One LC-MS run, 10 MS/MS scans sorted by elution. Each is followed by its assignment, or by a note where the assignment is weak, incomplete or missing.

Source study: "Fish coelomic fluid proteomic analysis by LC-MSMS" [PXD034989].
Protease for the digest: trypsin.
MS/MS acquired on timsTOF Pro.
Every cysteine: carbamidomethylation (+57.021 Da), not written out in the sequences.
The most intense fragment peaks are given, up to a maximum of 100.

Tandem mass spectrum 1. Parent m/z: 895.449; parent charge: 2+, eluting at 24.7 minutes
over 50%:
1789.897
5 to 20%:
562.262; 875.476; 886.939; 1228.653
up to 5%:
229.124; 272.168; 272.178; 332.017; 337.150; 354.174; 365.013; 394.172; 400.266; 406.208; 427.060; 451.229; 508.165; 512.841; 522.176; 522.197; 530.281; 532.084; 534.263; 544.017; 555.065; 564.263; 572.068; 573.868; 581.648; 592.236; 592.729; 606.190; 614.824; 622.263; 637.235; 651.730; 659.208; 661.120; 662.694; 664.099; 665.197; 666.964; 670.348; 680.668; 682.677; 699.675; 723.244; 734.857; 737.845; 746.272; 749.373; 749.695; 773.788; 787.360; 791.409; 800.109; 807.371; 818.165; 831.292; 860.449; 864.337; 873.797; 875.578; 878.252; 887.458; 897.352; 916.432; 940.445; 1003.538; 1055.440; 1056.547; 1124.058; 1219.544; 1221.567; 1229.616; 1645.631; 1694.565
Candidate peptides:
* (-17.03)-QPPQQPQQPSYQKPR (90%)
Modified residues: cyclisation to pyroglutamate on the N-terminus
Explained intensity: 64%
Fragment assignments:
* 272.168 = y2
* 354.174 = PQQ internal
* 400.266 = y3
* 451.229 = PPQQ internal
* 534.263 = a5
* 562.262 = b5
* 614.824 = y10++
* 670.348 = y11-NH3++
* 787.360 = b7
* 791.409 = y13++
* 875.476 = y7
* 886.939 = parent-NH3++
* 1003.538 = y8
* 1228.653 = y10
* 1789.897 = parent

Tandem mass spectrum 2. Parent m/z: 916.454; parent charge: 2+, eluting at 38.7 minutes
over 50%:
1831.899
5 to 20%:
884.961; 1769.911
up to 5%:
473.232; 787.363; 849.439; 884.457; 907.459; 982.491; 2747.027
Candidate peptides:
* VCGRPPVTDGM(+15.99)DTLGLK (60%)
Fragment assignments:
* 473.232 = b4
* 849.439 = b8-H2O
* 884.457 = parent-CH4SO++
* 907.459 = parent-H2O++
* 982.491 = b9
* 1831.899 = parent

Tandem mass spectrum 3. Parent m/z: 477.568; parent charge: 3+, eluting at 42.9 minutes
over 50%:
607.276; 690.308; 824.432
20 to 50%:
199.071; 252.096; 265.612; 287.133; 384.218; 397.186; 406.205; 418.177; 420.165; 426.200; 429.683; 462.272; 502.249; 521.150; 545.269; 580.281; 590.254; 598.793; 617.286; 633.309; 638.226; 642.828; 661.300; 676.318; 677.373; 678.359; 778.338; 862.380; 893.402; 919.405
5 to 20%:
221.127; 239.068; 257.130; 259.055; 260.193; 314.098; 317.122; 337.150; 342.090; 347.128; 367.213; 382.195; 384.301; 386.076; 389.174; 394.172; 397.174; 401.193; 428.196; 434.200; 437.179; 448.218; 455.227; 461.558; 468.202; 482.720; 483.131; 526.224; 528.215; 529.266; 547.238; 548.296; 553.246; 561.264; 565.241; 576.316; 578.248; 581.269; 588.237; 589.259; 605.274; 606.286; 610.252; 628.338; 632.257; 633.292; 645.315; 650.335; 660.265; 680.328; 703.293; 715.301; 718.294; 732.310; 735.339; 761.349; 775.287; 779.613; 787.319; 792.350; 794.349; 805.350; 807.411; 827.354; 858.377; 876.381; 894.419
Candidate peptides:
* FSEDKFTNAMIK (98%)
Modified residues: none
Explained intensity: 24%
Fragment assignments:
* 260.193 = y2
* 287.133 = TNA internal
* 418.177 = TNAM internal
* 428.196 = b7++
* 434.200 = FTNA internal
* 462.272 = y4
* 576.316 = y5
* 589.259 = b5-H2O
* 590.254 = b5-NH3
* 598.793 = y10++
* 607.276 = b5
* 633.309 = y11-H2O++
* 677.373 = y6
* 807.411 = y7-NH3
* 824.432 = y7

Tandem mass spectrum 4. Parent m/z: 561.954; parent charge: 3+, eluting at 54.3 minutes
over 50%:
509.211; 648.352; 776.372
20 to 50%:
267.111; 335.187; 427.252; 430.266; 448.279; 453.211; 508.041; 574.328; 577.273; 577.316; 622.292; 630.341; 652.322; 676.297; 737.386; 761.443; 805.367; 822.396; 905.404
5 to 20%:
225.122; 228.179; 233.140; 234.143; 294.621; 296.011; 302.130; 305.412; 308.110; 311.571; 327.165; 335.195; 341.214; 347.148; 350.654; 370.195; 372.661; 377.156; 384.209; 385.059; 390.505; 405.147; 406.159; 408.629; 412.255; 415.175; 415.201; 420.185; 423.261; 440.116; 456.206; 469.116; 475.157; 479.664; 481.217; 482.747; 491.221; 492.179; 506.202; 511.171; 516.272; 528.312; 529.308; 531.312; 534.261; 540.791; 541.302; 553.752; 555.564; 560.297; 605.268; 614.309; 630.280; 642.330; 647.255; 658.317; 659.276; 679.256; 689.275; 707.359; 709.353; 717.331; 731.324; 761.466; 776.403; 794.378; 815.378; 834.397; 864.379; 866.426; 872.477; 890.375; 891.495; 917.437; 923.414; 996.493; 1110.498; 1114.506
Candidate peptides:
* NQEHLATELAELTSK (99%)
Modified residues: none
Explained intensity: 37%
Fragment assignments:
* 234.143 = y2
* 335.195 = y3
* 427.252 = LAEL internal
* 430.266 = y4-H2O
* 448.279 = y4
* 453.211 = b8-H2O++
* 481.217 = a4
* 492.179 = b4-NH3
* 509.211 = b4
* 560.297 = y5-NH3
* 577.316 = y5
* 605.268 = b5-NH3
* 622.292 = b5
* 630.341 = y6-H2O
* 648.352 = y6
* 676.297 = b6-NH3
* 761.443 = y7
* 776.372 = b7-H2O
* 776.403 = y14-H2O++
* 794.378 = b7
* 872.477 = y8-H2O
* 905.404 = b8-H2O
* 923.414 = b8

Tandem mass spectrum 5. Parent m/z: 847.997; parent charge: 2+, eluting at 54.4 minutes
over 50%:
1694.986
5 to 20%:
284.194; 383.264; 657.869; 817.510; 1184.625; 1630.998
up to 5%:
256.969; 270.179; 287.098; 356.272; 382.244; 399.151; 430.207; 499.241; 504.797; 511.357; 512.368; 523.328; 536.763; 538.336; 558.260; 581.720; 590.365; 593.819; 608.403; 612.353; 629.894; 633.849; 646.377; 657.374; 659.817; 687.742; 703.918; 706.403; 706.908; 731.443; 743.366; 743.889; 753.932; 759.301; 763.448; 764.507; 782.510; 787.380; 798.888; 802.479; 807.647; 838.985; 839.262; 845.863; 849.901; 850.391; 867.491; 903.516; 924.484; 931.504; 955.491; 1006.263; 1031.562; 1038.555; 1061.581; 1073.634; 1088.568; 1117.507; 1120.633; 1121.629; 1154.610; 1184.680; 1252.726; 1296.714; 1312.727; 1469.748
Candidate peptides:
* VAIVKPGVPM(+15.99)EIALNK (90%)
Modified residues: oxidation on M10
Explained intensity: 52%
Fragment assignments:
* 284.194 = b3
* 383.264 = b4
* 504.797 = b10++
* 511.357 = b5
* 608.403 = b6
* 706.403 = y13++
* 706.908 = y13++ isotope
* 753.932 = y14-H2O++
* 764.507 = b8
* 838.985 = parent-H2O++
* 867.491 = y8-CH4SO
* 931.504 = y8
* 1073.634 = b11-CH4SO
* 1120.633 = y11-CH4SO
* 1184.625 = y11
* 1312.727 = y12
* 1694.986 = parent

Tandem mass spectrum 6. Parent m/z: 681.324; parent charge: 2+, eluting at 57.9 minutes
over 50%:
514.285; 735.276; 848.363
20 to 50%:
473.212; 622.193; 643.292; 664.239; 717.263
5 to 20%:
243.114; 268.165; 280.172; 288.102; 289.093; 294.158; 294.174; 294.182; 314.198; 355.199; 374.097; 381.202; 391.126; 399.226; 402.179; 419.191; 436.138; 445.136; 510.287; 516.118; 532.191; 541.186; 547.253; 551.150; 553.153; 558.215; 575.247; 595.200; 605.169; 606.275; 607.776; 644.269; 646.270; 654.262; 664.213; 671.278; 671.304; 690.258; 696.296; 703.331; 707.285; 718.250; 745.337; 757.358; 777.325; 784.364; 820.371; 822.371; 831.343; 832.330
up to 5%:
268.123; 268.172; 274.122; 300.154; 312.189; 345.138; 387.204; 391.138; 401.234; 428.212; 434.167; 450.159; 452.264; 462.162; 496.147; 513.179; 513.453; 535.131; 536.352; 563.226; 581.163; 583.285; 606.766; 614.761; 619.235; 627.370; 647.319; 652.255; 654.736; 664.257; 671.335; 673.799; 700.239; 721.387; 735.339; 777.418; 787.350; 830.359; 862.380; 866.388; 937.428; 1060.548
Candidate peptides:
* ICQM(+15.99)DAIPITSP (90%)
Modified residues: oxidation on M4
Explained intensity: 47%
Fragment assignments:
* 274.122 = b2
* 294.182 = PIT-H2O internal
* 300.154 = DAI internal
* 312.189 = PIT internal
* 391.126 = QM(+15.99)D internal
* 399.226 = y4-H2O
* 402.179 = b3
* 462.162 = QM(+15.99)DA internal
* 514.285 = y5
* 532.191 = b4-NH3
* 627.370 = y6
* 664.239 = b5
* 671.278 = b6-CH4SO
* 707.285 = a6
* 717.263 = b6-H2O
* 718.250 = b6-NH3
* 735.276 = b6
* 784.364 = b7-CH4SO
* 820.371 = a7
* 830.359 = b7-H2O
* 831.343 = b7-NH3
* 848.363 = b7

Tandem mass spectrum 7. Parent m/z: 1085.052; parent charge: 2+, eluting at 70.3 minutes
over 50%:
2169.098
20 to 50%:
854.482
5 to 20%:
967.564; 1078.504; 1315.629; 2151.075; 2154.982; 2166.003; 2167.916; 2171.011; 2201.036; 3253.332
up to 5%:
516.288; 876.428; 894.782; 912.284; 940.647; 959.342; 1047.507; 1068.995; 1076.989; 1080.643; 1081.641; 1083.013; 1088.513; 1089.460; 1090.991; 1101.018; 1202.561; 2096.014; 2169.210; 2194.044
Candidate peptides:
* NTGDVNSCQIIIPQIQVNR (60%)
Fragment assignments:
* 516.288 = y4
* 854.482 = y7
* 959.342 = b9-NH3
* 967.564 = y8
* 1080.643 = y9
* 1081.641 = y9 isotope
* 1089.460 = b10
* 1315.629 = b12
* 2169.098 = parent

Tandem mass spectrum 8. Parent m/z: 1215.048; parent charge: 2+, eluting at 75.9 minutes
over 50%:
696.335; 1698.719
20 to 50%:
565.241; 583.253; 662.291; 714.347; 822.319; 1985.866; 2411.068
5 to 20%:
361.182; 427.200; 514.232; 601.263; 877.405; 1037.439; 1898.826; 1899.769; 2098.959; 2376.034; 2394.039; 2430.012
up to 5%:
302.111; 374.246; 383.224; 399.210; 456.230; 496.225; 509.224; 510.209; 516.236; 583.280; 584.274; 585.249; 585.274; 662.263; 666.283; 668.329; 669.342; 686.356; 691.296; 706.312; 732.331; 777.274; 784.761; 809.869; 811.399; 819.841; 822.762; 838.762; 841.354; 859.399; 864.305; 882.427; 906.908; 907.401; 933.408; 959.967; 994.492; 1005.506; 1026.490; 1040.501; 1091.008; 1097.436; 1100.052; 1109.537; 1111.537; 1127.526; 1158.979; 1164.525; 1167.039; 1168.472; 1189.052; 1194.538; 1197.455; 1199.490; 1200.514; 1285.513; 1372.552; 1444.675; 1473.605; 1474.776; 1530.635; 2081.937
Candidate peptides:
* CAVISSIPAGTSSTFQCPGM(+15.99)EGR (99%)
Modified residues: oxidation on M20
Explained intensity: 41%
Fragment assignments:
* 361.182 = y3
* 565.241 = y5
* 662.291 = y6
* 822.319 = y7
* 841.354 = y16-NH3++
* 1091.008 = y21-NH3++
* 1097.436 = y9
* 1285.513 = y11
* 1372.552 = y12
* 1473.605 = y13
* 1530.635 = y14
* 1698.719 = y16
* 1898.826 = y18
* 1985.866 = y19
* 2081.937 = y20-NH3
* 2098.959 = y20

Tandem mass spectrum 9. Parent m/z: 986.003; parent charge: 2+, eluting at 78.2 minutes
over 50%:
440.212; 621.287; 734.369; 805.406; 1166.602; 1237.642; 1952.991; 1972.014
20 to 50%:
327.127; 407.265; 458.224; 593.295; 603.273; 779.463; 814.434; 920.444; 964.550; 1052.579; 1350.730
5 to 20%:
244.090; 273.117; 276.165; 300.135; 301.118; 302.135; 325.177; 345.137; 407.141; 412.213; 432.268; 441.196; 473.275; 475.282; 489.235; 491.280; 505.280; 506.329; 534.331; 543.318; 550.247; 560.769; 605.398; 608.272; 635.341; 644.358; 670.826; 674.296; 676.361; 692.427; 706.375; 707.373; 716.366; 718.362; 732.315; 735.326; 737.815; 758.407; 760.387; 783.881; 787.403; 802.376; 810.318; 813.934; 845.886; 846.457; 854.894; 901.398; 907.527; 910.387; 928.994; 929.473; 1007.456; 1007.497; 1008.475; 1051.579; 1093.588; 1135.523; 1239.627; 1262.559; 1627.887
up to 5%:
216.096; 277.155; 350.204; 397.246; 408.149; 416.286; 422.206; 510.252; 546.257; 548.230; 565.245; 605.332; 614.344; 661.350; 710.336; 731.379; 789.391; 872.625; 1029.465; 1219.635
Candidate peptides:
* DQTLYLADSGQSSVVLFK (99%)
Modified residues: none
Explained intensity: 63%
Fragment assignments:
* 216.096 = a2
* 244.090 = b2
* 273.117 = SGQ internal
* 277.155 = y2-NH3
* 327.127 = b3-H2O
* 345.137 = b3
* 407.265 = y3
* 440.212 = b4-H2O
* 441.196 = b4-NH3
* 458.224 = b4
* 506.329 = y4
* 593.295 = a5
* 603.273 = b5-H2O
* 605.398 = y5
* 621.287 = b5
* 692.427 = y6
* 706.375 = a6
* 716.366 = b6-H2O
* 734.369 = b6
* 779.463 = y7
* 787.403 = b7-H2O
* 805.406 = b7
* 813.934 = y15++
* 907.527 = y8
* 920.444 = b8
* 964.550 = y9
* 1007.456 = b9
* 1051.579 = y10
* 1166.602 = y11
* 1219.635 = y12-H2O
* 1237.642 = y12
* 1262.559 = b12-NH3
* 1350.730 = y13

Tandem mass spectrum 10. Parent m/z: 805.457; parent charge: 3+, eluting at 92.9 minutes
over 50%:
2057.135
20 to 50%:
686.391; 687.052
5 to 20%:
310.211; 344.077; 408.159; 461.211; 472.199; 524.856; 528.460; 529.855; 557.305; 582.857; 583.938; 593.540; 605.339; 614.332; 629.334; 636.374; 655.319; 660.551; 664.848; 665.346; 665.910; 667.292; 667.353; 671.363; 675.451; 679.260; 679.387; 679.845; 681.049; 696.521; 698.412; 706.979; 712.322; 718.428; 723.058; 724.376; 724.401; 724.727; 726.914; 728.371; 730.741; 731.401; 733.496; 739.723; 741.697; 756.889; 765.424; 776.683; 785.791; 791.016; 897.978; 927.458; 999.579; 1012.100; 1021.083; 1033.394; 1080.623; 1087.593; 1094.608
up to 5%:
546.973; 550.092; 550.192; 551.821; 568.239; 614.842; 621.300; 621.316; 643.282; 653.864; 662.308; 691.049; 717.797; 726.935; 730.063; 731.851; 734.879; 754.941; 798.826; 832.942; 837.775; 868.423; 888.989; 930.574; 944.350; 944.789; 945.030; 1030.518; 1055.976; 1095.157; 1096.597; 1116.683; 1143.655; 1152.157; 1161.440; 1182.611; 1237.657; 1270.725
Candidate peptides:
* LLMPALM(+15.99)VTTGKDPVLLPVFSR (80%)
* LLM(+15.99)PALMVTTGKDPVLLPVFSR (10%)
The site of the modification is ambiguous.
Fragment assignments under the best match:
* 310.211 = PVL internal
* 605.339 = y5
* 629.334 = PALM(+15.99)VT internal
* 718.428 = y6
* 730.063 = y20+++
* 765.424 = y14++
* 930.574 = y8
* 945.030 = y17++
* 1087.593 = b10
* 1094.608 = y20++
* 2057.135 = y19